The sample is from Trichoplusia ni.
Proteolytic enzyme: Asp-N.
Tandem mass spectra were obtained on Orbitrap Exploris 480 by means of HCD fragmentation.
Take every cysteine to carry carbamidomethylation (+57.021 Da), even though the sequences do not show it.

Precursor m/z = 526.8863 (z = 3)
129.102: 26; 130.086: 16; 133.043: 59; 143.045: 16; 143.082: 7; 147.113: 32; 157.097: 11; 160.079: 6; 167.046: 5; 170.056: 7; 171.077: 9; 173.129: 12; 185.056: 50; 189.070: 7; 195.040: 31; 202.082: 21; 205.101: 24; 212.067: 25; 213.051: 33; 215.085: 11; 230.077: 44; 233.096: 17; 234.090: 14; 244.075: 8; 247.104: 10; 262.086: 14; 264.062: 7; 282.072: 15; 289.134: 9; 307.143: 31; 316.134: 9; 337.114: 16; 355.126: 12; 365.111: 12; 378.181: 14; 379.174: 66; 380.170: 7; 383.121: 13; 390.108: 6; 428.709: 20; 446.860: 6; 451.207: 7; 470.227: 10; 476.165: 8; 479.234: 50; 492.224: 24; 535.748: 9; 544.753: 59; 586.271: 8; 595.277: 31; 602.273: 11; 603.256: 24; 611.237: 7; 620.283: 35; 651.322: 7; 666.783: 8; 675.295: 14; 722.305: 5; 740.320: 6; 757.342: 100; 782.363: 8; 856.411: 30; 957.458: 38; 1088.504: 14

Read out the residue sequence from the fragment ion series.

A neutral mass of 1577.637 Da follows from the precursor at m/z 526.8863 with charge 3+.

Start at 19.018 (water plus a proton) and follow the y series from the C-terminus:
y1 147.113: +128.095 = K
y2 307.143: +160.030 = C(+57.02)
y3 378.181: +71.038 = A
y4 492.224: +114.043 = N
y5 620.283: +128.059 = Q
y6 757.342: +137.059 = H
y7 856.411: +99.069 = V
y8 957.458: +101.047 = T
y9 1088.504: +131.046 = M
Intact peptide (MH+) less the final y ion: 490.14 = a gap of unknown composition

Starting from a proton (1.007), the b series reads from the N-terminus:
b2 230.077: +229.070 = a gap consistent with D + N
b3 390.108: +160.031 = C(+57.02)

Given the precursor mass, the b ion at 390.108 and the y ion at 1088.504 break bonds that are 101.04 apart: T

Combined: [229.070]CTMTVHQNACK. These steps give only the mass of each gap.

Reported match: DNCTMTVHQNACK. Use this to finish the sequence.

DN weighs 229.070, for the gap of 229.070.
Total: 1577.638 Da calculated, 1577.637 Da from the precursor.

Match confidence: 0.99
Peak annotations: y6 = 757.342 | y6^2+ = 379.174 | y9^2+ = 544.753 | Imm-C(cam) = 133.043 | y8^2+ = 479.234 | b2 = 230.077 | y8 = 957.458 | y5 = 620.283 | b2-17 = 213.051 | y1 = 147.113 | y10^2+ = 595.277 | y2 = 307.143 | y7 = 856.411 | y1-18 = 129.102 | b2-18 = 212.067 | y4 = 492.224 | y5-17 = 603.256 | int. TM-28 = 205.101 | a2 = 202.082 | y7^2+ = 428.709 | int. TM = 233.096 | y1-17 = 130.086 | y9 = 1088.504 | int. CT = 262.086 | y3 = 378.181 | int. CT-28 = 234.090 | y11^2+ = 675.295 | int. TM-18 = 215.085 | y8-18^2+ = 470.227 | y9-18^2+ = 535.748 | y2-18 = 289.134 | int. CT-18 = 244.075 | y10-18^2+ = 586.271 | y11-17^2+ = 666.783 | int. HQN = 380.170 | int. HQNA = 451.207 | b3 = 390.108 | y6-17 = 740.320